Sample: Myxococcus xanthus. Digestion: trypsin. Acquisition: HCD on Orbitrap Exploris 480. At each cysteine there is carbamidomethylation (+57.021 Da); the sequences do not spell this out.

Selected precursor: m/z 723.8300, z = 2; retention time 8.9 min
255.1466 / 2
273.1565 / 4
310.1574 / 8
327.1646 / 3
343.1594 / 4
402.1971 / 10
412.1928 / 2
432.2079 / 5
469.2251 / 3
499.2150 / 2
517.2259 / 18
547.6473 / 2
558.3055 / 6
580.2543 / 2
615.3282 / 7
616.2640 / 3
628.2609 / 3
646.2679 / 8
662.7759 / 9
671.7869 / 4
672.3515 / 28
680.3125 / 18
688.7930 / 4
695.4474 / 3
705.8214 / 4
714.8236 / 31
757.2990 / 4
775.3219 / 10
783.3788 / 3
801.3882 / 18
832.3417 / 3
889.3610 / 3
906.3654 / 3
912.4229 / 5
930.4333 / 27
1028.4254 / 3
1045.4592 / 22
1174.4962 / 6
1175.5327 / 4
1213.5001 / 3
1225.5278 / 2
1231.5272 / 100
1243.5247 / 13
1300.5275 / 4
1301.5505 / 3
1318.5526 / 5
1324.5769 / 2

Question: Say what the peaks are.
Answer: {"255.1466": "b3-H2O", "273.1565": "b3", "402.1971": "b4", "469.2251": "GGK[Biotin] internal", "499.2150": "b5-H2O", "517.2259": "b5", "558.3055": "y3", "615.3282": "y4", "616.2640": "y10++", "628.2609": "b6-H2O", "646.2679": "b6", "672.3515": "y5", "680.3125": "y11++", "714.8236": "parent-H2O++", "757.2990": "b7-H2O", "783.3788": "y6-H2O", "801.3882": "y6", "832.3417": "b8", "889.3610": "b9", "912.4229": "y7-H2O", "930.4333": "y7", "1028.4254": "y8-NH3", "1045.4592": "y8", "1174.4962": "y9", "1213.5001": "y10-H2O", "1225.5278": "b10-H2O", "1231.5272": "y10", "1243.5247": "b10", "1300.5275": "b11"}

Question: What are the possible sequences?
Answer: SKGEDEEGGK[Biotin]GK
Match probability: 0.90

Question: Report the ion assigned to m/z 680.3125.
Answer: Identity of m/z 680.3125: y11++ - the last 11 residues (KGEDEEGGKGK), charge 2+.

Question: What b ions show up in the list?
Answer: b3, b4, b5, b6, b8, b9, b10 and b11.

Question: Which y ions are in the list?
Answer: y3, y4, y5, y6, y7, y8, y9, y10 and y11.

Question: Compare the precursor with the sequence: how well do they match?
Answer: Theory gives m/z 723.8301; the error is then -0.1 ppm.